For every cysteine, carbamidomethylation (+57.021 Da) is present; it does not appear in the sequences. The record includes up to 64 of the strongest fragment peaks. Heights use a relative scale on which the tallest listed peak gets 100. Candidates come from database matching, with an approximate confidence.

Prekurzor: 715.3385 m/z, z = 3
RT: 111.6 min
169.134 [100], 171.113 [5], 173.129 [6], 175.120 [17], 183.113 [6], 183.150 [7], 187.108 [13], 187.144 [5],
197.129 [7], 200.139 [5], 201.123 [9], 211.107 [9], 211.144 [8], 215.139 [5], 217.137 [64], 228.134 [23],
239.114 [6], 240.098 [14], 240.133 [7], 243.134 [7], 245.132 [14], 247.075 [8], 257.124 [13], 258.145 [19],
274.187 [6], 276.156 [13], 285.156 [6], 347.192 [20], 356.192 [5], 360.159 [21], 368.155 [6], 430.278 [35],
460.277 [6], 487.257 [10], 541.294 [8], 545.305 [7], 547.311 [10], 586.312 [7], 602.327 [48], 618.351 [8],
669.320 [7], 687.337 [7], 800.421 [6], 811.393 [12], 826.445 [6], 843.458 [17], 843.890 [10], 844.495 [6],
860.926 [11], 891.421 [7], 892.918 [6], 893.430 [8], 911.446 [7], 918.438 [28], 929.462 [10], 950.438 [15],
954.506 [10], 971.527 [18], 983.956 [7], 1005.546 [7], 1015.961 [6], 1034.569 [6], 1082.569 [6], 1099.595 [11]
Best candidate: LMDVYERLDEM[+15.9949]DASLAEK (good, 90%)
Mods: oxidation on M11; Elemental formula: C90H146N22O34S2; Calculated mass: 2142.9813 Da; Error: +5.8 ppm; Explained intensity: 30%; Backbone bonds with an ion: 8 of 17; Neutral mass: 2142.994 Da
What each peak is:
| m/z | ion |
|---|---|
| 276.156 | y2 +EK |
| 347.192 | y3 +A |
| 460.277 | y4 +L |
| 547.311 | y5 +S |
| 618.351 | y6 +A |
| 892.918 | y15++ |
| 950.438 | y16++ +D |
| 1015.961 | y17++ +M |
| 245.132 | b2 +LM |
| 360.159 | b3 +D |
| 258.145 | y2-H2O |
| 860.926 | y15-CH4SO++ |
| 918.438 | y16-CH4SO++ |
| 983.956 | y17-CH4SO++ |
| 217.137 | a2 |

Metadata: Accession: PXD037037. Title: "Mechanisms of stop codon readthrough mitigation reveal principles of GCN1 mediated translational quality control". The study covers Caenorhabditis elegans and Homo sapiens. Proteolysis: trypsin. Instrument and fragmentation method: Q Exactive HF, HCD.